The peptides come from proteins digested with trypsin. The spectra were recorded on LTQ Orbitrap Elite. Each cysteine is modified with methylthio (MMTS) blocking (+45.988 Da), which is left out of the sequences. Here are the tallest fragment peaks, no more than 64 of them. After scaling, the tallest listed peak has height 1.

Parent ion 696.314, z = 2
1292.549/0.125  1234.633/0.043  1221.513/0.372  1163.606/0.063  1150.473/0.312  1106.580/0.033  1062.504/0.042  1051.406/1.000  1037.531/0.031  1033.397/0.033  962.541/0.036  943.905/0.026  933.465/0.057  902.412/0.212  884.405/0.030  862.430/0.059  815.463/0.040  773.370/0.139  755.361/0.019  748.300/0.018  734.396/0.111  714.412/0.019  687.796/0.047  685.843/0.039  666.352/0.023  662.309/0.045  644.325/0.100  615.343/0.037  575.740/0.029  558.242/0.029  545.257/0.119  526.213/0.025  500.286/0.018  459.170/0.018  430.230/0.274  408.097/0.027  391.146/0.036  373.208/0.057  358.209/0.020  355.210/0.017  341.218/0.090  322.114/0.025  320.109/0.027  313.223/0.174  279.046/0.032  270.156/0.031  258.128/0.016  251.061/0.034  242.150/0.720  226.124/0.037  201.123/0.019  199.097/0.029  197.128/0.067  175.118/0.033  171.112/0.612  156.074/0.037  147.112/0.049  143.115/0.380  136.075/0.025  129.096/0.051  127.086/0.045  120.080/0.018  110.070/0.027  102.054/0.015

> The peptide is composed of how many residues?
Residues: 13.

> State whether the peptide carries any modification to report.
No, nothing to report.

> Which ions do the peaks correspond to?
ion	m/z
y9	1051.406
b3	242.150
b2	171.112
a2	143.115
y11	1221.513
y10	1150.473
y4	430.230
y8	902.412
a4	313.223
y7	773.370
y12	1292.549
y5	545.257
y6	644.325
b4	341.218
y3	373.208
y1	147.112
precursor-NH3^2	687.796
AAVC internal	391.146
y9-H2O	1033.397
CE internal	279.046
y8-H2O	884.405
y10^2	575.740
AVC internal	320.109
y7-H2O	755.361
b7	748.300
E immonium	102.054

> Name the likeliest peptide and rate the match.
VAAVCEEVDGPEK
Confidence: 0.99
Close rivals: n/a

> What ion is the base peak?
Assignment for m/z 1051.406: y9, i.e. the last 9 residues (CEEVDGPEK), charge 1+.

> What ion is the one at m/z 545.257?
m/z 545.257 corresponds to y5, i.e. the last 5 residues (DGPEK), charge 1+.